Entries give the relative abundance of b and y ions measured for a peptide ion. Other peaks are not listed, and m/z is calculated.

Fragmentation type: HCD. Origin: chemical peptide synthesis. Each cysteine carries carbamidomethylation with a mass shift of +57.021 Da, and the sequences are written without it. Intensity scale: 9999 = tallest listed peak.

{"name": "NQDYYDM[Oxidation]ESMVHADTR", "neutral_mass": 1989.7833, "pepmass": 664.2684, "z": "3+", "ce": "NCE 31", "ms2": [[175.119, 900, "y1"], [243.109, 2900, "b2"], [276.167, 9999, "y2"], [300.148, 1000, "y5++"], [349.683, 400, "y6++"], [358.136, 2199, "b3"], [391.194, 700, "y3"], [458.719, 1300, "y8++"], [462.231, 1899, "y4"], [521.199, 400, "b4"], [596.758, 1899, "y10++"], [599.290, 5898, "y5"], [654.271, 4099, "y11++"], [698.358, 2300, "y6"], [735.803, 3401, "y12++"], [817.335, 3000, "y13++"], [829.398, 1500, "y7"], [874.848, 3100, "y14++"], [916.431, 2300, "y8"], [1045.473, 1200, "y9"], [1307.536, 700, "y11"]]}

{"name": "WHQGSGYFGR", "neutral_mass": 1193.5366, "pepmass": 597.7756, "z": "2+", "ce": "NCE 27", "ms2": [[175.119, 200, "y1"], [232.140, 100, "y2"], [324.146, 8197, "b2"], [452.204, 1700, "b3"], [504.736, 6801, "y9++"], [542.272, 100, "y4"], [599.294, 500, "y5"], [686.326, 400, "y6"], [743.347, 4399, "y7"], [871.406, 9999, "y8"], [1008.465, 500, "y9"]]}

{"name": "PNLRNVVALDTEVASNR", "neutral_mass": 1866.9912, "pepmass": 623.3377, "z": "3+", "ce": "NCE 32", "ms2": [[175.119, 2199, "y1"], [212.103, 1000, "b2"], [273.653, 200, "y5++"], [289.162, 700, "y2"], [298.169, 1000, "b5++"], [325.187, 500, "b3"], [347.703, 7797, "b6++"], [376.194, 3200, "y3"], [397.238, 3701, "b7++"], [432.756, 4799, "b8++"], [447.231, 9501, "y4"], [481.288, 500, "b4"], [489.298, 700, "b9++"], [546.299, 9999, "y5"], [546.812, 3100, "b10++"], [595.331, 1500, "b5"], [597.336, 1200, "b11++"], [661.857, 400, "b12++"], [675.342, 5000, "y6"], [694.399, 4599, "b6"], [772.413, 300, "y14++"], [776.390, 5400, "y7"], [793.468, 3701, "b7"], [828.955, 500, "y15++"], [864.505, 6401, "b8"], [885.977, 700, "y16++"], [891.417, 5698, "y8"], [977.589, 1400, "b9"], [1004.501, 1500, "y9"], [1075.538, 2099, "y10"], [1092.616, 1600, "b10"], [1174.606, 200, "y11"], [1193.664, 300, "b11"], [1322.706, 400, "b12"]]}

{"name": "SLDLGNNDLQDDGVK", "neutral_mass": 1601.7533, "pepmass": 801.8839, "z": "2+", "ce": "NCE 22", "ms2": [[147.113, 1219, "y1"], [201.123, 1950, "b2"], [303.203, 1097, "y3"], [316.150, 6220, "b3"], [418.230, 1097, "y4"], [429.234, 2073, "b4"], [486.256, 1219, "b5"], [533.257, 2439, "y5"], [587.770, 975, "y11++"], [600.299, 732, "b6"], [644.312, 4267, "y12++"], [661.315, 2439, "y6"], [701.826, 6220, "y13++"], [714.342, 610, "b7"], [758.368, 366, "y14++"], [774.399, 1586, "y7"], [829.369, 610, "b8"], [889.426, 1830, "y8"], [942.453, 488, "b9"], [1003.469, 2561, "y9"], [1070.511, 488, "b10"], [1117.512, 2805, "y10"], [1174.533, 9999, "y11"], [1185.538, 366, "b11"], [1287.618, 1463, "y12"], [1300.565, 488, "b12"], [1402.645, 2195, "y13"], [1456.655, 732, "b14"]]}

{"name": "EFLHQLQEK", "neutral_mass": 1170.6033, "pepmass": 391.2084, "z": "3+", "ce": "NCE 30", "ms2": [[147.113, 3264, "y1"], [276.155, 1053, "y2"], [391.711, 9999, "y6++"], [404.214, 1053, "y3"], [448.253, 2632, "y7++"], [517.298, 1473, "y4"], [521.788, 421, "y8++"], [645.357, 2842, "y5"], [782.416, 737, "y6"]]}

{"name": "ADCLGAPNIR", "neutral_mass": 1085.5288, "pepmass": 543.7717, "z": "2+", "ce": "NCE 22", "ms2": [[175.119, 200, "y1"], [187.071, 300, "b2"], [347.102, 3701, "b3"], [450.740, 3701, "y8++"], [460.186, 1300, "b4"], [499.299, 4299, "y4"], [508.253, 300, "y9++"], [517.208, 700, "b5"], [570.336, 1400, "y5"], [588.245, 1500, "b6"], [627.357, 9999, "y6"], [740.441, 2400, "y7"], [900.472, 400, "y8"]]}

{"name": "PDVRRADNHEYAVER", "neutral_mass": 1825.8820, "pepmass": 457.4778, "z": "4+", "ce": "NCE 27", "ms2": [[175.119, 1300, "y1"], [202.119, 300, "y3++"], [213.087, 700, "b2"], [237.637, 300, "y4++"], [304.162, 2500, "y2"], [319.169, 700, "y5++"], [354.513, 2099, "b9+++"], [383.690, 200, "y6++"], [397.527, 8598, "b10+++"], [403.230, 4699, "y3"], [405.714, 2700, "b7++"], [451.881, 3300, "b11+++"], [452.220, 2700, "y7++"], [462.736, 2500, "b8++"], [474.267, 8598, "y4"], [475.560, 1200, "b12+++"], [509.241, 900, "y8++"], [531.265, 9999, "b9++"], [538.941, 1000, "y13+++"], [551.597, 200, "b14+++"], [577.284, 300, "y14+++"], [595.787, 4899, "b10++"], [637.330, 6298, "y5"], [677.318, 700, "b11++"], [712.837, 700, "b12++"], [766.373, 800, "y6"]]}

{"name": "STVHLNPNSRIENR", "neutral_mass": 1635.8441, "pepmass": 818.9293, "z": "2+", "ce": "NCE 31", "ms2": [[175.119, 3103, "y1"], [289.162, 9999, "y2"], [425.214, 4482, "b4"], [538.298, 3447, "b5"], [606.826, 690, "y10++"], [652.341, 3794, "b6"], [675.355, 4482, "y11++"], [724.889, 1379, "y12++"], [985.517, 1723, "y8"], [1099.560, 1379, "y9"], [1348.697, 6205, "b12"], [1349.703, 3447, "y11"], [1462.740, 1723, "b13"]]}

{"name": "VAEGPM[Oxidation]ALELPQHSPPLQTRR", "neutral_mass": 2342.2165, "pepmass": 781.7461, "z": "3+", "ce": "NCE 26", "ms2": [[171.113, 5999, "b2"], [175.119, 875, "y1"], [300.155, 3000, "b3"], [357.177, 1125, "b4"], [385.735, 125, "y6++"], [434.262, 3124, "y7++"], [477.778, 1874, "y8++"], [546.307, 750, "y9++"], [601.265, 375, "b6"], [610.336, 125, "y10++"], [658.863, 6498, "y11++"], [672.302, 500, "b7"], [715.405, 5249, "y12++"], [779.926, 9999, "y13++"], [785.386, 250, "b8"], [836.468, 9124, "y14++"], [867.516, 250, "y7"], [871.987, 8619, "y15++"], [914.429, 125, "b9"], [945.504, 1749, "y16++"], [994.031, 6498, "y17++"], [1022.541, 7999, "y18++"], [1027.513, 250, "b10"], [1087.063, 5872, "y19++"], [1122.581, 1500, "y20++"], [1389.683, 250, "b13"], [1476.715, 250, "b14"]]}

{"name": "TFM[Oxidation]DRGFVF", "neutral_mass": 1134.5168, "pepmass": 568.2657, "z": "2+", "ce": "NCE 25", "ms2": [[166.086, 7099, "y1"], [249.123, 2300, "b2"], [265.155, 2900, "y2"], [396.159, 200, "b3"], [436.192, 3501, "b7++"], [444.208, 300, "y7++"], [485.726, 3798, "b8++"], [517.742, 800, "y8++"], [625.346, 200, "y5"], [667.287, 500, "b5"], [724.308, 500, "b6"], [740.373, 1400, "y6"], [871.377, 9999, "b7"], [887.408, 7099, "y7"], [970.445, 8197, "b8"], [1034.476, 300, "y8"]]}

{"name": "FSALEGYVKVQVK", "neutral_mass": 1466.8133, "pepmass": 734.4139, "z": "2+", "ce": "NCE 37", "ms2": [[147.113, 4101, "y1"], [235.108, 6152, "b2"], [246.181, 3589, "y2"], [306.145, 5898, "b3"], [374.240, 3332, "y3"], [419.229, 1538, "b4"], [460.782, 1282, "y8++"], [473.308, 7436, "y4"], [525.303, 2051, "y9++"], [581.845, 1538, "y10++"], [601.403, 6664, "y5"], [617.364, 1282, "y11++"], [700.472, 4614, "y6"], [863.535, 2563, "y7"], [920.556, 9999, "y8"], [1049.599, 8974, "y9"], [1094.588, 513, "b10"], [1162.683, 2051, "y10"], [1233.720, 1538, "y11"]]}